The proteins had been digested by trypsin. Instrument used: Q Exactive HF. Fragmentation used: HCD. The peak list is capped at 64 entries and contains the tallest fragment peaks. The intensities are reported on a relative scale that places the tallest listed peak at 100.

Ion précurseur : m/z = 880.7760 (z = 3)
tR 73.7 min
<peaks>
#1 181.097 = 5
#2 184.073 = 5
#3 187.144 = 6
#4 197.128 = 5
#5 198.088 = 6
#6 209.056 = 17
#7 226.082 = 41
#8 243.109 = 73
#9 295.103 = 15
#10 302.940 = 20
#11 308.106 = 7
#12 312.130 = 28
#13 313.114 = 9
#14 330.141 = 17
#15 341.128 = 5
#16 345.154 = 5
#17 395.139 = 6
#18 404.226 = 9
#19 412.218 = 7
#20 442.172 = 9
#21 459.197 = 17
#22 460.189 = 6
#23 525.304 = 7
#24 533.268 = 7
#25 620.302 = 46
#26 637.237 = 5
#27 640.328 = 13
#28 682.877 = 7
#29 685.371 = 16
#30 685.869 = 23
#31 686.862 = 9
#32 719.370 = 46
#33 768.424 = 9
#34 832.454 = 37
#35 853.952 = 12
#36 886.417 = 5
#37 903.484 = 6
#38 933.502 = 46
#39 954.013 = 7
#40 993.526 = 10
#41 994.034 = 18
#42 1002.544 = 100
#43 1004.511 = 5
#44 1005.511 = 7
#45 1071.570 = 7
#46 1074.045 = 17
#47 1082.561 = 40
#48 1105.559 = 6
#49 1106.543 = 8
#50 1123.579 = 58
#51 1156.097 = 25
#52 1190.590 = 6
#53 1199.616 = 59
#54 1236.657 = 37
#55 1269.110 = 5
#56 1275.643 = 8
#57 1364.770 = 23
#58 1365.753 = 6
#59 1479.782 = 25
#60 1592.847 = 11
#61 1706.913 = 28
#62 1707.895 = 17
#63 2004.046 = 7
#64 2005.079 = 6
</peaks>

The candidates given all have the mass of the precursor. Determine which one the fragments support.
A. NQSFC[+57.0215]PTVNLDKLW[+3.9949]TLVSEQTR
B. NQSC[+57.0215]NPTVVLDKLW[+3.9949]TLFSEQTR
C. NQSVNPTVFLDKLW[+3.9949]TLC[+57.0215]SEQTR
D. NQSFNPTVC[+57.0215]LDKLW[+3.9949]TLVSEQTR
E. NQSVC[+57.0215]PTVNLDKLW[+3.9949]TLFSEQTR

A
Compare the matched b and y ions: 23 for A, 7 for B, 8 for C, 17 for D and 9 for E.

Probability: 0.90
Fragment assignments:
  404.23 y3
  533.27 y4
  620.30 y5
  719.37 y6
  832.45 y7
  933.50 y8
  1123.58 y9
  1236.66 y10
  1364.77 y11
  682.88 y11^2
  1479.78 y12
  1592.85 y13
  1706.91 y14
  853.95 y14^2
  903.48 y15^2
  954.01 y16^2
  1002.54 y17^2
  1082.56 y18^2
  1156.10 y19^2
  1199.62 y20^2
  243.11 b2
  330.14 b3
  637.24 b5
  1105.56 y9-18
  1106.54 y9-17
  993.53 y17-18^2
  994.03 y17-17^2
  1074.05 y18-17^2
  1190.59 y20-18^2
  226.08 b2-17
  312.13 b3-18
  313.11 b3-17
  459.20 b4-18
  460.19 b4-17
  308.11 int. FC[+57.0215]
  395.14 int. SFC[+57.0215]
  412.22 int. PTVN
  525.30 int. PTVNL
  640.33 int. PTVNLD